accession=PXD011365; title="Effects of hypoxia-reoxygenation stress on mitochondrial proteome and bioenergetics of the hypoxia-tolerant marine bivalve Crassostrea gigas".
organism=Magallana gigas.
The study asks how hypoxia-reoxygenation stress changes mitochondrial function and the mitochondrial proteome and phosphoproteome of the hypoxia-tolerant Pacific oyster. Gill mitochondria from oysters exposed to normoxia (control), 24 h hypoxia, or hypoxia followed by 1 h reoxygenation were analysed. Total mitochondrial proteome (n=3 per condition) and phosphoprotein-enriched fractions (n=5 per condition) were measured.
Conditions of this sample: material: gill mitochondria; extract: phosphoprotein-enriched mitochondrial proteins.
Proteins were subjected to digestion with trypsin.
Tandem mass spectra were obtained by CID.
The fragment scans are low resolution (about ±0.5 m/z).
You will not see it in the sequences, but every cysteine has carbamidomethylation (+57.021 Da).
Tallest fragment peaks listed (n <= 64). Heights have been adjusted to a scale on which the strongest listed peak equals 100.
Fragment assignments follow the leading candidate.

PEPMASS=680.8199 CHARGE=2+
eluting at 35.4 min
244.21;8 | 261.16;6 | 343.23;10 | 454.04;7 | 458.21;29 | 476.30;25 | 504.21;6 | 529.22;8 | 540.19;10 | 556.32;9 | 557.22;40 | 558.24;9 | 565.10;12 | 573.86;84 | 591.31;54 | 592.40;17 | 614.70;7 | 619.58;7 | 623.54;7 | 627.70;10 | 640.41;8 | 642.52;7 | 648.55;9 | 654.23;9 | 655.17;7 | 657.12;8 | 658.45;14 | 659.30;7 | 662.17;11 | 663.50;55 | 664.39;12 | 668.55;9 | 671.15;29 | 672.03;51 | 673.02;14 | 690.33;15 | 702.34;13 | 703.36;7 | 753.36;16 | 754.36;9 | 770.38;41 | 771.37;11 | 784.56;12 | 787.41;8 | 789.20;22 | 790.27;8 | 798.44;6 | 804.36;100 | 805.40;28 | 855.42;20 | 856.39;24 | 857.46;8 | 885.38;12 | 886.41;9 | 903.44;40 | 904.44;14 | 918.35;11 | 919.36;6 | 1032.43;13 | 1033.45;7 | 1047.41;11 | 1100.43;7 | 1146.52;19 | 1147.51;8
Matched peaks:
261.16,y2
458.21,b4
476.30,y4
529.22,a5
540.19,b5-NH3
557.22,b5
558.24,b5+i
573.86,y10^2
591.31,y5
592.40,y5+i
623.54,y11^2
654.23,b6-NH3
672.03,precursor-H2O^2
690.33,y6
753.36,b7-NH3
754.36,b7-NH3+i
770.38,b7
771.37,b7+i
787.41,y7-NH3
804.36,y7
805.40,y7+i
885.38,b8
903.44,y8
904.44,y8+i
1032.43,y9
1033.45,y9+i
1100.43,b10
1146.52,y10
1147.51,y10+i
Proposed sequence: DVNEVNVDSQNK, very high, 99%
Elemental formula: C54H89N17O24 | Calculated monoisotopic mass: 1359.6266 Da | Mass error: -1.0 ppm | Explained intensity: 62% | Bond coverage: 9 of 11 | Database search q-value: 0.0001 | From protein: DJ-1/PfpI domain-containing protein (A0A8W8IQJ1) | Residues: 214-225 | Taxon: Magallana gigas | Stretches of unproven order: S9-Q10, N11-K12